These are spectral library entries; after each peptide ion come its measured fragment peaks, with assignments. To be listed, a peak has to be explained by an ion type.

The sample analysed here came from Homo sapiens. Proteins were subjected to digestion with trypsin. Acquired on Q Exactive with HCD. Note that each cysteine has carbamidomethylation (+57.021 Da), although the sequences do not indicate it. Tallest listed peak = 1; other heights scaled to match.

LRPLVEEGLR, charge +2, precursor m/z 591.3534
> 158.092 0.069 "y1-NH3"
> 175.118 0.363 "y1"
> 183.149 0.076 "PL-CO internal"
> 211.143 0.189 "PL internal"
> 253.166 1.000 "b2-NH3"
> 270.191 0.258 "b2"
> 328.196 0.059 "y3-NH3"
> 345.224 0.251 "y3"
> 456.760 0.057 "y8²⁺"
> 702.378 0.085 "y6"
> 708.443 0.092 "b6"
> 837.485 0.078 "b7"
> 894.505 0.069 "b8"
> 895.494 0.080 "y8-NH3"
> 912.512 0.992 "y8"
Confidence: 0.99

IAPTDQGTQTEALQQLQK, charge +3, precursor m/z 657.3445
> 147.112 0.921 "y1"
> 157.133 1.000 "a2"
> 185.128 0.357 "b2"
> 242.150 0.707 "LQ internal"
> 257.125 0.180 "QQ internal"
> 257.161 0.169 "y2-H2O"
> 258.144 0.772 "y2-NH3"
> 275.171 0.300 "y2"
> 313.186 0.147 "ALQ internal"
> 314.134 0.650 "PTD internal"
> 331.160 0.212 "TQT internal"
> 370.207 0.325 "LQQ internal"
> 388.253 0.340 "y3"
> 441.243 0.190 "ALQQ internal"
> 442.193 0.316 "PTDQ internal"
> 499.286 0.237 "y4-NH3"
> 516.311 0.284 "y4"
> 627.346 0.640 "y5-NH3"
> 644.372 0.275 "y5"
> 757.458 0.696 "y6"
> 828.490 0.821 "y7"
> 957.542 0.256 "y8"
> 1058.591 0.206 "y9"
Confidence: 0.99